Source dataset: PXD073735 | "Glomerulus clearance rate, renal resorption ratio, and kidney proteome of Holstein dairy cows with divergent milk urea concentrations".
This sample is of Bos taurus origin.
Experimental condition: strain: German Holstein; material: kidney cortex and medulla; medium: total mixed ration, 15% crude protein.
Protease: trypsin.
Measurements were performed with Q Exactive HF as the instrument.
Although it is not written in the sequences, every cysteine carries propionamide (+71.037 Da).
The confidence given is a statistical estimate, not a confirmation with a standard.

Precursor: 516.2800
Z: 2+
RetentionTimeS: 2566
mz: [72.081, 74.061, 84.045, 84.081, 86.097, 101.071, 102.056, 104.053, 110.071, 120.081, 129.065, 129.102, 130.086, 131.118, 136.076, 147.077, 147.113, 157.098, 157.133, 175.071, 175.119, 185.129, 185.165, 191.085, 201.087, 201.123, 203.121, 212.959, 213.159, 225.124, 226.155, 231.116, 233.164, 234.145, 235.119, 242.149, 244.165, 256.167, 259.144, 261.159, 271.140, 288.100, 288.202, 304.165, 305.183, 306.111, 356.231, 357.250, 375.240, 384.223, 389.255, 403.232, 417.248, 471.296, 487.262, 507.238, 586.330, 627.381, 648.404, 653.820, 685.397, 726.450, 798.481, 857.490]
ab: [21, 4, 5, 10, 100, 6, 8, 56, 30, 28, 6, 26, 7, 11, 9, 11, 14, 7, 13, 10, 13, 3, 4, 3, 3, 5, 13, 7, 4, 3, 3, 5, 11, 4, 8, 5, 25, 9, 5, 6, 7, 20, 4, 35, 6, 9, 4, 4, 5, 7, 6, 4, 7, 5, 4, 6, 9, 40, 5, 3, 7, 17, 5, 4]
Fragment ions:
mz,ion
147.113,y1 +K
244.165,y2 +P
357.250,y3 +L
471.296,y4 +N
627.381,y6 +GV
726.450,y7 +V
857.490,y8 +M
175.071,b2 +SS
306.111,b3 +M
129.102,y1-H2O
130.086,y1-NH3
226.155,y2-H2O
288.100,b3-H2O
147.077,a2
157.098,int VG
203.121,int MV-CO
231.116,int MV
256.167,int VGV
271.140,int GVN
384.223,int GVNL
72.081,immonium V
84.081,immonium K-NH3
86.097,immonium L/I
104.053,immonium M
Sequence: SSMVGVNLPK
Estimated probability: 99%
Elemental formula: C44H78N12O14S | Precursor error: -2.6 ppm | Measured neutral mass: 1030.545 Da | Residues whose order the peaks leave open: G5-V6